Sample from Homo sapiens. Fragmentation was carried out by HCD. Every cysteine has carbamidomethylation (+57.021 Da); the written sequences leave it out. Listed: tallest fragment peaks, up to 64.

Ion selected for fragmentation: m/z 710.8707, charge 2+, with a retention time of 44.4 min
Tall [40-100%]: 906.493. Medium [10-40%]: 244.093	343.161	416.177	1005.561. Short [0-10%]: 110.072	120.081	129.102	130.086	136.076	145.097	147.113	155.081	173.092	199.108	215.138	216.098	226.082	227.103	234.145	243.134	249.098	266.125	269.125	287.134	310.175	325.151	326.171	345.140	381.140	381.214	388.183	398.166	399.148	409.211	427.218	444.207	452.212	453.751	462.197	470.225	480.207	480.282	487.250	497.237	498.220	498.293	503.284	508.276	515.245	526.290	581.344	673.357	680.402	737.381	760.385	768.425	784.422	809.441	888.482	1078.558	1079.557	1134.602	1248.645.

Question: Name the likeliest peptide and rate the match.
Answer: ATNEVPEVTVFSK
Estimated confidence: very high

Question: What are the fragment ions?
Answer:
147.11	y1
234.15	y2
381.21	y3
480.28	y4
680.40	y6
809.44	y7
906.49	y8
453.75	y8^2
1005.56	y9
503.28	y9^2
1134.60	y10
1248.65	y11
173.09	b2
287.13	b3
416.18	b4
515.25	b5
129.10	y1-18
130.09	y1-17
888.48	y8-18
155.08	b2-18
269.13	b3-18
398.17	b4-18
399.15	b4-17
497.24	b5-18
498.22	b5-17
145.10	a2
388.18	a4
487.25	a5
199.11	internal PE-28
216.10	internal TN
226.08	internal NE-18
227.10	internal PE
244.09	internal NE
325.15	internal NEV-18
326.17	internal EVP
343.16	internal NEV
345.14	internal TNE
427.22	internal PEVT
444.21	internal TNEV
526.29	internal PEVTV
673.36	internal PEVTVF
120.08	immonium F

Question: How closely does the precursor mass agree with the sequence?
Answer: Calculation gives m/z 710.8696, hence an error of +1.6 ppm.

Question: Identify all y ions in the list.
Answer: y1, y2, y3, y4, y6, y7, y8, y9, y10 and y11.

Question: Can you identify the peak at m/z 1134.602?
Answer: m/z: 1134.602 | Ion: y10 | Description: the last 10 residues (EVPEVTVFSK), charge 1+

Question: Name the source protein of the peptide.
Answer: HLA class II histocompatibility antigen, DQ alpha 1 chain (HLA-DQA1, P01909), residues 107 to 119 (other genes whose proteins hold it: 1).